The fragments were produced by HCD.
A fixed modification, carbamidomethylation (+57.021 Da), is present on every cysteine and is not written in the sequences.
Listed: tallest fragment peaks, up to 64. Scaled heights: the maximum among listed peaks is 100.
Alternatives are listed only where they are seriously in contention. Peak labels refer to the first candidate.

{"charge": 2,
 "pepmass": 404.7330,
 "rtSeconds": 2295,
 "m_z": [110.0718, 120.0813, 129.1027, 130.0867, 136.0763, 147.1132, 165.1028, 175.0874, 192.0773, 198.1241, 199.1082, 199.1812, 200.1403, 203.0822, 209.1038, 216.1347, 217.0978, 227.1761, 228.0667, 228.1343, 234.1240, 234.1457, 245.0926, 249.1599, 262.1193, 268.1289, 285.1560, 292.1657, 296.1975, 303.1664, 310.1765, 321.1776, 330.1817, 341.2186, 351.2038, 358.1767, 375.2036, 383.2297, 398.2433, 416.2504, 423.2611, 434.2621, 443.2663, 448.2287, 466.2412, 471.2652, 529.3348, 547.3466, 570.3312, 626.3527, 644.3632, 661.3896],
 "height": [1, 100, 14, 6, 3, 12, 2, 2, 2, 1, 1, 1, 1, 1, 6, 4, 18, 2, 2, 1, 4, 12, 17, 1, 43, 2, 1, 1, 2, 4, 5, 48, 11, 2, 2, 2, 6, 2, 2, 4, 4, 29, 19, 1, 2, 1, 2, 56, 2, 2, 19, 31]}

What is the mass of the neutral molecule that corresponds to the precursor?
807.451 Da, from (m/z − 1.00728) × 2.

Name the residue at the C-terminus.
Lysine (K)

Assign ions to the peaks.
y1 +K 147.1132, y2 +S 234.1457, y3 +S 321.1776, y4 +L 434.2621, y5 +L 547.3466, y6 +N 661.3896, b2 +FN 262.1193, b3 +L 375.2036, y1-H2O 129.1027, y1-NH3 130.0867, y2-H2O 216.1347, y3-H2O 303.1664, y4-H2O 416.2504, y5-H2O 529.3348, y6-NH3 644.3632, b2-NH3 245.0926, b3-NH3 358.1767, b4-NH3 471.2652, a2 234.1240, internal LL-CO 199.1812, internal NL-CO 200.1403, internal LL 227.1761, internal NL 228.1343, internal NLL 341.2186, imm(F) 120.0813

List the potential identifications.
{"FNLLSSK": "99%"}

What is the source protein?
Protein HTATIP2 (HTATIP2, Q9BUP3), residues 127 to 133.

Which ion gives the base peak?
m/z 120.0813 is imm(F): the immonium ion of phenylalanine.

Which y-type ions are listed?
y1, y2, y3, y4, y5 and y6.